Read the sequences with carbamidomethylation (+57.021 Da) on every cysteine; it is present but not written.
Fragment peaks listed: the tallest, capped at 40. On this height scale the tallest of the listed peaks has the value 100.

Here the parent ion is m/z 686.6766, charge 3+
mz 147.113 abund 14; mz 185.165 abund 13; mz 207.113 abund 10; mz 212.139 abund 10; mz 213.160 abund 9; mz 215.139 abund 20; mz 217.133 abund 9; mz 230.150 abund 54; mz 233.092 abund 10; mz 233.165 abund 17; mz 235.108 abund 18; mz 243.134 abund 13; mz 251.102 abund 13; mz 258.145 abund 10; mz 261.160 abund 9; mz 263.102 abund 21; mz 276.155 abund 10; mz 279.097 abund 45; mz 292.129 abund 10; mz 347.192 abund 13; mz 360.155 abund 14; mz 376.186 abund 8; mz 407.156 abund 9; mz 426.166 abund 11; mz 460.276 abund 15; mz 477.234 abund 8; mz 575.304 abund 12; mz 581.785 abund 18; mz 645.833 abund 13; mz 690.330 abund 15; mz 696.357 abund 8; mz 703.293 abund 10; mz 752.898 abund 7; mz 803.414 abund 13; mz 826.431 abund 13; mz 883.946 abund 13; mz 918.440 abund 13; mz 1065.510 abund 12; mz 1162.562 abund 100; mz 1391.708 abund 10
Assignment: GAYDFITKPFDIDDLAEK [confident]
Modifications: none | Calculated mass: 2056.9993 Da | Precursor error: +4.2 ppm | Bond coverage: 15 of 17 | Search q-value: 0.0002 | Organism: Coprothermobacter proteolyticus | Residues the ladder does not order: G1-Y3
Identified fragments: 147.113 [y1], 207.113 [AY-CO internal], 212.139 [TK-H2O internal], 215.139 [IT internal], 230.150 [TK internal], 233.165 [FI-CO internal], 235.108 [AY internal], 251.102 [YD-CO internal], 258.145 [y2-H2O], 261.160 [FI internal], 263.102 [DF internal], 276.155 [y2], 279.097 [YD internal], 292.129 [b3], 347.192 [y3], 360.155 [PFD internal], 376.186 [DFI internal], 407.156 [b4], 426.166 [YDF internal], 460.276 [y4], 477.234 [DFIT internal], 575.304 [y5], 581.785 [y10^2], 645.833 [y11^2], 690.330 [y6], 696.357 [y12^2], 703.293 [PFDIDD internal], 752.898 [y13^2], 803.414 [y7], 826.431 [y14^2], 883.946 [y15^2], 918.440 [y8], 1065.510 [y9], 1162.562 [y10], 1391.708 [y12]

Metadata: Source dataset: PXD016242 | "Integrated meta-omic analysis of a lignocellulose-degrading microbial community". Conditions of this sample: organism: SEM1b microbial consortium (Ruminiclostridium thermocellum, Coprothermobacter proteolyticus, Methanothermobacter thermautotrophicus and others); material: cells from culture; medium: spruce cellulose medium; time: 23 h. Digestion enzyme: trypsin. Acquisition: HCD on Q Exactive.